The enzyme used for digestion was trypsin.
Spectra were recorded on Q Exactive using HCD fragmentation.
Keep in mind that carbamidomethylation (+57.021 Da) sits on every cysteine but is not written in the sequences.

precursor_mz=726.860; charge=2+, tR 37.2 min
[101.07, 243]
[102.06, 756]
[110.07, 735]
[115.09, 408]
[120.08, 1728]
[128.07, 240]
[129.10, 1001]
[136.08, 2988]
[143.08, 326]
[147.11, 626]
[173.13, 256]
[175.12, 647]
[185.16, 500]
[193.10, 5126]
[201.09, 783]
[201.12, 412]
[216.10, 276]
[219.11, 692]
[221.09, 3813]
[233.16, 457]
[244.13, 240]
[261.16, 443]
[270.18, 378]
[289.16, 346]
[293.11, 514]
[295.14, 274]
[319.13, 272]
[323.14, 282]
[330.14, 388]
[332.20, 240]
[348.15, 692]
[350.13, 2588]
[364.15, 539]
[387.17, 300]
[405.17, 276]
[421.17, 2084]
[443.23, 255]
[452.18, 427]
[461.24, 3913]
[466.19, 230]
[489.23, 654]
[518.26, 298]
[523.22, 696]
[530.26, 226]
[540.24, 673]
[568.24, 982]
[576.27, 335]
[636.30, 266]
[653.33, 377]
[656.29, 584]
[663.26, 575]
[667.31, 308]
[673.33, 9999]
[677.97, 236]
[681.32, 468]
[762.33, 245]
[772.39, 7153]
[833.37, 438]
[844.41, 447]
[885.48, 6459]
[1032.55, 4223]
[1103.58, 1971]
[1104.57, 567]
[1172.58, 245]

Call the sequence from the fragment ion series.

Taking the precursor at m/z 726.860 with its charge of 2+, we get a neutral mass of 1451.705 Da.

y ladder (C-terminus first), start = water + proton (19.018):
y1 175.12: +156.10 = R
y? 289.16: +114.04 = a gap consistent with N, or G + G
y? 461.24: +172.08 = possibly A + T (order not shown)
y? 576.27: +115.03 = D
y? 673.33: +97.06 = P
y? 772.39: +99.06 = V
y? 885.48: +113.09 = L/I
y? 1032.55: +147.07 = F
y? 1103.58: +71.03 = A
End of the y ladder to MH+: 349.13 = possibly W + Y (order not shown)

b series, read from the N-terminus, beginning at a proton (1.007):
b2 221.09: +220.08 = possibly G + Y (order not shown)
b3 350.13: +129.04 = E
b4 421.17: +71.04 = A
b5 568.24: +147.07 = F
b6 681.32: +113.08 = L/I

From these steps alone: <gap 220.08>EAFLVPD<gap 172.08><gap 114.04>R. L = Leu or Ile.

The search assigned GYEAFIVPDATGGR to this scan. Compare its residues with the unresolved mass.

The gap of 220.08 is GY, calculated 220.085.
The gap of 172.08 is AT, calculated 172.085.
The gap of 114.04 is GG, calculated 114.043.
The peptide's calculated mass is 1451.704 Da.

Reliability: 99%
Peak labels: imm. E at 102.06 | imm. F at 120.08 | imm. Y at 136.08 | y1 at 175.12 | a2 at 193.10 | int(EA) at 201.09 | int(TGG) at 216.10 | int(AF) at 219.11 | b2 at 221.09 | int(FI-CO) at 233.16 | int(FI) at 261.16 | y3 at 289.16 | int(YE) at 293.11 | int(EAF-H2O) at 330.14 | int(AFI) at 332.20 | int(EAF) at 348.15 | b3 at 350.13 | int(YEA) at 364.15 | b4 at 421.17 | y5 at 461.24 | b5 at 568.24 | y6 at 576.27 | a6 at 653.33 | y7-NH3 at 656.29 | y7 at 673.33 | b6 at 681.32 | y8 at 772.39 | y9 at 885.48 | y10 at 1032.55 | y11 at 1103.58